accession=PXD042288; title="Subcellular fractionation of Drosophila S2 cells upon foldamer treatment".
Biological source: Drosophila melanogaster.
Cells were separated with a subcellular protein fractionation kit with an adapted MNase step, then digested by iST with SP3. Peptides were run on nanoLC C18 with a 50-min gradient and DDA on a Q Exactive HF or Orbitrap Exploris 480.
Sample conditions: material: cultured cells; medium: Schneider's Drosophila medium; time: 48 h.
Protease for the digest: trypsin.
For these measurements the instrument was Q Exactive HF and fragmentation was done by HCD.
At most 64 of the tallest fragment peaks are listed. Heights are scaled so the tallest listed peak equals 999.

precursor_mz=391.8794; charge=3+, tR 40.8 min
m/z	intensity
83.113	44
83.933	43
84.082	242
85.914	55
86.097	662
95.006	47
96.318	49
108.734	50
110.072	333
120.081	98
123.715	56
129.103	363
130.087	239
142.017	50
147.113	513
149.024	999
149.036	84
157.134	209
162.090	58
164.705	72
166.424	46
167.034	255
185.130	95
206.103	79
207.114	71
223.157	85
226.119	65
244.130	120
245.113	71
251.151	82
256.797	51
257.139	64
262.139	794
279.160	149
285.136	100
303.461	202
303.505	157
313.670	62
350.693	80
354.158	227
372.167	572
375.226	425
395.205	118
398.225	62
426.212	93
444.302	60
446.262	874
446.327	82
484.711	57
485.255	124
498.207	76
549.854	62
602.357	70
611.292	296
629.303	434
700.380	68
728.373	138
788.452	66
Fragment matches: 147.113 y1 +K, 262.139 y2 +D, 375.226 y3 +L, 446.262 y4 +A, 602.357 y6 +GV, 372.167 b3 +SFH, 485.255 b4 +I, 629.303 b6 +SG, 728.373 b7 +V, 129.103 y1-H2O, 130.087 y1-NH3, 244.130 y2-H2O, 245.113 y2-NH3, 354.158 b3-H2O, 611.292 b6-H2O, 207.114 a2, 700.380 a7, 157.134 internal-AL-CO, 185.130 internal-AL, 223.157 internal-HI-CO, 251.151 internal-HI, 257.139 internal-FH-CO, 285.136 internal-FH, 395.205 internal-HISG, 84.082 immonium K-NH3, 86.097 immonium L/I, 110.072 immonium H, 120.081 immonium F
First choice: SFHISGVALDK
Confidence: 0.99
Modifications: none
Intensity explained: 69%
Bond coverage: 8 of 10
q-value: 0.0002
Taxon: Drosophila melanogaster